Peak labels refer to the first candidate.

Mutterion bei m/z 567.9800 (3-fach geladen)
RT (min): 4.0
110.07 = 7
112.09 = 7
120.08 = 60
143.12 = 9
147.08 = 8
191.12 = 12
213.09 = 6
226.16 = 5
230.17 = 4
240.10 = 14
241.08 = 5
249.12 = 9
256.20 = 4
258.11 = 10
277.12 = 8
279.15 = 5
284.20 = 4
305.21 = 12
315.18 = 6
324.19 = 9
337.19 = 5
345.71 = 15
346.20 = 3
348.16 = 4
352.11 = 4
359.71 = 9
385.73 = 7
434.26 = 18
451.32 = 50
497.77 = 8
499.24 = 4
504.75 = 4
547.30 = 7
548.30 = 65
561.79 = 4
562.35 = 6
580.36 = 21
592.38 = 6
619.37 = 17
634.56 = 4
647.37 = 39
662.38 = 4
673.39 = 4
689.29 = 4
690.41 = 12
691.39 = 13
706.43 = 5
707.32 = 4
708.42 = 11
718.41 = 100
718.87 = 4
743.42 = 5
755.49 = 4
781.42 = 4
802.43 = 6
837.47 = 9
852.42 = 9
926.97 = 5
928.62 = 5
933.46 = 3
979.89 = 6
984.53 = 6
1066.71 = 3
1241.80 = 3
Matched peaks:
mz,ion
451.32,y1
226.16,y1²⁺
580.36,y2
708.42,y3
837.47,y4
984.53,y5
434.26,b1
548.30,b2
647.37,b3
718.41,b4
562.35,y2-H2O
690.41,y3-H2O
691.39,y3-NH3
345.71,y3-H2O²⁺
346.20,y3-NH3²⁺
619.37,a3
240.10,int. EQ-H2O
249.12,int. FE-CO
258.11,int. EQ
277.12,int. FE
120.08,imm. F
305.21,intact tag
Proposed peptides:
1. (tmtpro)-ENVAFEQEK(tmtpro) - very strong, 99%
Mods: a TMTpro tag on the N-terminus and a TMTpro tag on K9
Chemical formula: C63[13C]14H122N14[15N]4O24
Calculated mass: 1700.9230 Da
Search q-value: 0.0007
Protein's organism: Homo sapiens
Observed mass: 1700.918 Da

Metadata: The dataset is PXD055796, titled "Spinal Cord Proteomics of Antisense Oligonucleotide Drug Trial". Species: Homo sapiens. Experimental condition: run type: fraction series; material: spinal cord tissue; extract: high-pH reversed-phase peptide fraction; fraction: 54. The protein sample was treated with trypsin for digestion. Which instrument and fragmentation? Orbitrap Astral and HCD.